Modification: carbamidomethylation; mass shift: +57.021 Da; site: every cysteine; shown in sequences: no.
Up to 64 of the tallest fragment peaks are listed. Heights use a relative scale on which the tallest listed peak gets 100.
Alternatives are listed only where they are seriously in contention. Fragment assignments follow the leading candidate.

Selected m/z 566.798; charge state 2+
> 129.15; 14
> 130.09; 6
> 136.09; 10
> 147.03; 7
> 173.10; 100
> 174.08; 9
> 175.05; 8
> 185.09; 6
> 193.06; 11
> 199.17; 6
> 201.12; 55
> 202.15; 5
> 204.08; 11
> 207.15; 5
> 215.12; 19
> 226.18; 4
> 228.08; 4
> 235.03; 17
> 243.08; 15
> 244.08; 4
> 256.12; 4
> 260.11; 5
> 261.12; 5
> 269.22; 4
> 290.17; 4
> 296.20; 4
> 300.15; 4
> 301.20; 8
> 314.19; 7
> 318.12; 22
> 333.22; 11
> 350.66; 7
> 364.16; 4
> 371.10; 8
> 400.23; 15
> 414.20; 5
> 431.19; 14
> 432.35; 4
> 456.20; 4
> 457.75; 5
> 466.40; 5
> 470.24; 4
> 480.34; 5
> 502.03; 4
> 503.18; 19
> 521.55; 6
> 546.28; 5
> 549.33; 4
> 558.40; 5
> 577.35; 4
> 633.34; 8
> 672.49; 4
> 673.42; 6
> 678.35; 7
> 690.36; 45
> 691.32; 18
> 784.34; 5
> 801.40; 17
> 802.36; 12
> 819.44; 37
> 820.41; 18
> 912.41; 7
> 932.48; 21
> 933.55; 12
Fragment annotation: y1 +K (147.03) | y2 +G (204.08) | y3 +N (318.12) | y4 +L (431.19) | y5 +D (546.28) | y6 +S (633.34) | y7 +G (690.36) | y8 +E (819.44) | y9 +I (932.48) | b2 +SL (201.12) | b3 +I (314.19) | y1-H2O (129.15) | y3-H2O (300.15) | y3-NH3 (301.20) | y4-NH3 (414.20) | y8-H2O (801.40) | b3-H2O (296.20) | b9-NH3 (912.41) | a2 (173.10) | y4 iso1 (432.35) | y7 iso1 (691.32) | y8 iso1 (820.41) | y9 iso1 (933.55)
Likeliest peptide: SLIEGSDLNGK (confidence 99%)
Modified residues: none; Molecular formula: C47H81N13O19; Calculated monoisotopic mass: 1131.5772 Da; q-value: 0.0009; Neutral mass: 1131.581 Da

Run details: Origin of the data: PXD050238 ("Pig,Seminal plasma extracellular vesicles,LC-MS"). Organism: Sus scrofa domesticus. Sample conditions: strain: Yorkshire; material: seminal plasma extracellular vesicles; extract: ultracentrifugation-isolated vesicles, urea lysis, FASP trypsin digest. Enzymatic digestion was performed using trypsin. Note that the data were acquired on Orbitrap Fusion with HCD fragmentation. Low-resolution MS/MS; allow 0.5 m/z on fragment masses.